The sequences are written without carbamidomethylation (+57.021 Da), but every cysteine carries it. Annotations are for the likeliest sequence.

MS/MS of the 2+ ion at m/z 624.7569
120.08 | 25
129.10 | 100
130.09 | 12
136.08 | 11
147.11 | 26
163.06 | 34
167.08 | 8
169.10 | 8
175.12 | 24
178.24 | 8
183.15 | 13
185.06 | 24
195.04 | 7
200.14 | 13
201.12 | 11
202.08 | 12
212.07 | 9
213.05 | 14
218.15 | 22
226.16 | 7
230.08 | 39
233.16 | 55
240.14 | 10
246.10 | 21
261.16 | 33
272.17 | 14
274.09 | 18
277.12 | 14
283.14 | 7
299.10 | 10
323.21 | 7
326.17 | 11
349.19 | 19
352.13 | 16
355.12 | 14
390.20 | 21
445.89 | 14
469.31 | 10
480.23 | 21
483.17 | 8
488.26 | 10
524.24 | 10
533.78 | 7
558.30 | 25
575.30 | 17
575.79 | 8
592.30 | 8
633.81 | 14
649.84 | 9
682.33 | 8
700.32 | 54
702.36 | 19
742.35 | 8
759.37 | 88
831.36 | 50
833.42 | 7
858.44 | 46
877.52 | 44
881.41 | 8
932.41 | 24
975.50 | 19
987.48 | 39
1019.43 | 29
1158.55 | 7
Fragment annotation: 147.11 = y1+; 218.15 = y2+; 349.19 = y3+; 480.23 = y4+; 700.32 = y6+; 831.36 = y7+; 932.41 = y8+; 1019.43 = y9+; 230.08 = b2+; 129.10 = y1-H2O+; 130.09 = y1-NH3+; 200.14 = y2-H2O+; 201.12 = y2-NH3+; 212.07 = b2-H2O+; 213.05 = b2-NH3+; 299.10 = b3-H2O+; 202.08 = a2+; 352.13 = internal-MGY; 483.17 = internal-MGYM; 136.08 = immonium Y
Matches:
1. DNSTMGYMMAK | 0.99
Precursor mass error: +0.6 ppm
Matched intensity: 38%
Bonds covered: 8 of 10
Protein: Heat shock protein HSP 90-beta (Hsp90ab1, P11499)

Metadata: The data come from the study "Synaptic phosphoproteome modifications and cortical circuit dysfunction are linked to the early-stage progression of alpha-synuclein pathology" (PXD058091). Taxonomy: Mus musculus. Experimental condition: strain: C57; material: sensorimotor cortex homogenate; treatment: alpha-synuclein preformed fibrils; time: 3 months post-injection; extract: phosphopeptide enrichment (PolyMAC). The proteins had been digested by trypsin. MS/MS on Orbitrap Fusion Lumos, fragmentation by HCD.